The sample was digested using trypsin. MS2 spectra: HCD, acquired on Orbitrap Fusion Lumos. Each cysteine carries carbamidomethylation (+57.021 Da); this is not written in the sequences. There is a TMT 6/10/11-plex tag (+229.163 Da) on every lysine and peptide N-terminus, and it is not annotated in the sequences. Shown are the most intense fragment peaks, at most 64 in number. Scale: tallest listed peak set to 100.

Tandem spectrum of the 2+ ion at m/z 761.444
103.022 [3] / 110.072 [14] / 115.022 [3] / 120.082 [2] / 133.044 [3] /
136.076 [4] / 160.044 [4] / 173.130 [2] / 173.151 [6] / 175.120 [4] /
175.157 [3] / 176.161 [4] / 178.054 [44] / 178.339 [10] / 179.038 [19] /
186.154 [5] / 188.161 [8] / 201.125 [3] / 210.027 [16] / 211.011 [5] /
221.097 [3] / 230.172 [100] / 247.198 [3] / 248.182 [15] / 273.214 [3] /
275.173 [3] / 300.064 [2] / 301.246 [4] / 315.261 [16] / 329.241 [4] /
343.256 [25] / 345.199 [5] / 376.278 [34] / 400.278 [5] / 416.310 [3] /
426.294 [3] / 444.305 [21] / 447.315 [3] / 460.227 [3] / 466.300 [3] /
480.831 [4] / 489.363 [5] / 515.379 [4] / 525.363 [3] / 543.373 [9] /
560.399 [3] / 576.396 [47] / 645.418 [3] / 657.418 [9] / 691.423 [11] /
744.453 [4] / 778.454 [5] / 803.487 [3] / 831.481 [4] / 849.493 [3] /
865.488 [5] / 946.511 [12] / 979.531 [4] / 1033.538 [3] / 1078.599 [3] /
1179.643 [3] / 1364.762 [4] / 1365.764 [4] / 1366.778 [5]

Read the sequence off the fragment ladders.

The precursor at m/z 761.444, charge 2+, has a neutral mass of 1520.873 Da.

Reading from the C-terminal end, the y series starts at water plus a proton (19.018):
y1 376.278: +357.260 = K(+229.16)
y2 489.363: +113.085 = L/I
y3 576.396: +87.033 = S
y4 691.423: +115.027 = possibly D
y5 778.454: +87.031 = S
y6 865.488: +87.034 = S
y7 979.531: +114.043 = N
y8 1078.599: +99.068 = V
y9 1179.643: +101.044 = T
Delta mass, final y ion to intact peptide (MH+): 342.24 = L/I with the terminal +229.16

b-ion series, N-terminus onward, starting at 1.007 (a proton):
b1 343.256: +342.249 = L/I with the terminal +229.16
b2 444.305: +101.049 = T
b3 543.373: +99.068 = V
b4 657.418: +114.045 = N
b5 744.453: +87.035 = S
b6 831.481: +87.028 = S
b7 946.511: +115.030 = possibly D
b8 1033.538: +87.027 = S
What remains between the final b ion and the whole peptide (MH+, less water)? 470.33 = a gap (could be K(+229.16) + L/I, in either order)

What the steps support is LTVNSS[115.030]SLK; they leave the rest open. I and L are not distinguished.

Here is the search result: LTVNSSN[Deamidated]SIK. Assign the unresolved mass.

115.030 = N[Deamidated] (calculated 115.027)
The peptide's calculated mass is 1520.882 Da.

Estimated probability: 99%
Annotated peaks: 376.278 -> y1, 489.363 -> y2, 576.396 -> y3, 691.423 -> y4, 778.454 -> y5, 865.488 -> y6, 979.531 -> y7, 1078.599 -> y8, 1179.643 -> y9, 343.256 -> b1, 444.305 -> b2, 543.373 -> b3, 657.418 -> b4, 744.453 -> b5, 831.481 -> b6, 946.511 -> b7, 1033.538 -> b8, 426.294 -> b2-18, 525.363 -> b3-18, 315.261 -> a1, 416.310 -> a2, 515.379 -> a3, 803.487 -> a6, 173.130 -> internal TV-28, 201.125 -> internal TV, 230.172 -> intact tag